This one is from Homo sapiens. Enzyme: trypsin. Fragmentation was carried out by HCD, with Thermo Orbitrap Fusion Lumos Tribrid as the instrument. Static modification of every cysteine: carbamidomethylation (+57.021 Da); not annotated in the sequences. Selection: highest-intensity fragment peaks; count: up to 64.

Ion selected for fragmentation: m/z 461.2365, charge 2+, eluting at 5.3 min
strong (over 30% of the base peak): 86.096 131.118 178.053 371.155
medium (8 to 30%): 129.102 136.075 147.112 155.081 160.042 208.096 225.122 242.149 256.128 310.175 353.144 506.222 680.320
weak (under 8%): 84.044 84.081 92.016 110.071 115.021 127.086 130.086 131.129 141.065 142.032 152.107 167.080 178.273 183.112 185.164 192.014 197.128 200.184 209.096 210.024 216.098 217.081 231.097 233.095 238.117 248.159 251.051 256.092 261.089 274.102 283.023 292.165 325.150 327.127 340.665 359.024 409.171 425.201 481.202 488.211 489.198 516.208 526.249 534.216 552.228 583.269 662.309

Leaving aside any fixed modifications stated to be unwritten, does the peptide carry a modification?
Nope.

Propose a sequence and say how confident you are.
{"LQPGTDYK": "near certain"}

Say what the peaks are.
86.096 immonium L/I
371.155 int. PGTD
310.175 y(2)
680.320 y(6)
225.122 b(2)-NH3
129.102 y(1)-H2O
242.149 b(2)
147.112 y(1)
256.128 int. PGT
136.075 immonium Y
583.269 y(5)
84.081 immonium K-NH3
534.216 int. PGTDY
425.201 y(3)
84.044 immonium Q-NH3
130.086 y(1)-NH3
526.249 y(4)
292.165 y(2)-H2O
662.309 y(6)-H2O
256.092 int. GTD-H2O
340.665 y(6)^2
274.102 int. GTD
238.117 int. PGT-H2O

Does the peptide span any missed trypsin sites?
No missed cleavages.

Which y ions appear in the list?
y1, y2, y3, y4, y5 and y6.

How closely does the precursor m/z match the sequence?
Calculation gives m/z 461.2374, hence an error of -2.1 ppm.

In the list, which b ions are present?
b2.